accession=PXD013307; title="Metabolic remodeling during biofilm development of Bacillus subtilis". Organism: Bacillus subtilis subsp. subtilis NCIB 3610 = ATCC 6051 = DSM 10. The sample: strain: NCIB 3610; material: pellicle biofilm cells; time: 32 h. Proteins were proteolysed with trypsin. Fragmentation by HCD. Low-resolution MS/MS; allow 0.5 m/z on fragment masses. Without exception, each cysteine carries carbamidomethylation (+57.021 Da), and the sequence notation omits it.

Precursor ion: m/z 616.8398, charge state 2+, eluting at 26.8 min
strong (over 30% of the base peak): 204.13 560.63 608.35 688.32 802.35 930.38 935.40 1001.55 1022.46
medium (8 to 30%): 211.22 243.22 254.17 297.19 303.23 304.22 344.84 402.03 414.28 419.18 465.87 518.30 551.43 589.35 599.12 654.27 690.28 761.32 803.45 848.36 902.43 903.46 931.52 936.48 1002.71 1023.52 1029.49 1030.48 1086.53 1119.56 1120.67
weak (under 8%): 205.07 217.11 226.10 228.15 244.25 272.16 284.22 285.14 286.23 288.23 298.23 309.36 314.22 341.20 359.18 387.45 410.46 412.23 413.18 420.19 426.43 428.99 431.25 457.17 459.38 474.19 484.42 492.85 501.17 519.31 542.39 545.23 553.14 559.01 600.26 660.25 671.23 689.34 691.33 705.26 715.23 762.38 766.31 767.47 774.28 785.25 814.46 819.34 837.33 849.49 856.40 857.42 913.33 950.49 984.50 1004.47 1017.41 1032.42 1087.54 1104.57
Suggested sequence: RFDVVANQVGK
Est. probability: 99%
Modified residues: none | Formula: C54H89N17O16 | Error: -1.8 ppm | Share of listed intensity explained: 38% | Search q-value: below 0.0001 | Source protein: L-cystine-binding protein TcyA (tcyA, P42199) | Species: Bacillus subtilis
Fragment annotation: y2 (204.13) | y3 (303.23) | y4 (431.25) | y5 (545.23) | y8 (814.46) | b3 (419.18) | b4 (518.30) | b6 (688.32) | b6^2 (344.84) | b7 (802.35) | b8 (930.38) | b9 (1029.49) | b10 (1086.53) | y4-H2O (413.18) | y4-NH3 (414.28) | b4-NH3 (501.17) | b6-NH3 (671.23) | b8-NH3 (913.33) | a5 (589.35) | a8 (902.43) | b3 iso1 (420.19) | b4 iso1 (519.31) | b6 iso1 (689.34) | b7 iso1 (803.45) | b8 iso1 (931.52) | b9 iso1 (1030.48) | b10 iso1 (1087.54)